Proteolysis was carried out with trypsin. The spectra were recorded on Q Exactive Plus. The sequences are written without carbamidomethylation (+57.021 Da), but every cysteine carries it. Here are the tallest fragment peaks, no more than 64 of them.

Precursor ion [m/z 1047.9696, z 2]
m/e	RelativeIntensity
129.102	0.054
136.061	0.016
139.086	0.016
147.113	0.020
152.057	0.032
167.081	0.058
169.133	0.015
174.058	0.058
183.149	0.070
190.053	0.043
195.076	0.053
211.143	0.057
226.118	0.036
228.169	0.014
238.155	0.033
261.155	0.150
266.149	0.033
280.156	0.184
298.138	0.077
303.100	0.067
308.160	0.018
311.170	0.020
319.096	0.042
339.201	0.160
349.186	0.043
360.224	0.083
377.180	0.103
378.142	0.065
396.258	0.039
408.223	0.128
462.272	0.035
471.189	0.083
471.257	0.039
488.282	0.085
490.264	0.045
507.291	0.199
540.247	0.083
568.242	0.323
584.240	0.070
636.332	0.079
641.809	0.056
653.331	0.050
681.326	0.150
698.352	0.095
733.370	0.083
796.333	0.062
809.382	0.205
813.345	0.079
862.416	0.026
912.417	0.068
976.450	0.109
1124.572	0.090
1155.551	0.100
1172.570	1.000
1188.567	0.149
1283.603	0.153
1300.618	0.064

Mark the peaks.
129.102 -> y1-H2O+, 147.113 -> y1+, 183.149 -> int(PL-CO), 190.053 -> b1+, 211.143 -> int(PL), 226.118 -> int(QP), 261.155 -> y2+, 311.170 -> int(PVN), 319.096 -> b2+, 339.201 -> int(PLQ), 360.224 -> y3+, 378.142 -> int(S[+79.9663]PL), 471.257 -> y4-NH3+, 488.282 -> y4+, 584.240 -> b5-H3PO4+, 641.809 -> y11-H2O++, 698.352 -> y12-H2O++, 733.370 -> y6+, 976.450 -> y8+, 1155.551 -> y10-NH3+, 1172.570 -> y10+, 1283.603 -> y11-NH3+, 1300.618 -> y11+

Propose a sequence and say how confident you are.
  [+42.0106]-M[+15.9949]EVS[+79.9663]PLQPVNENMQVNK, probability 95%

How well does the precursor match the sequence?
Using the theoretical m/z of 1047.9654, one obtains an error of +4.0 ppm.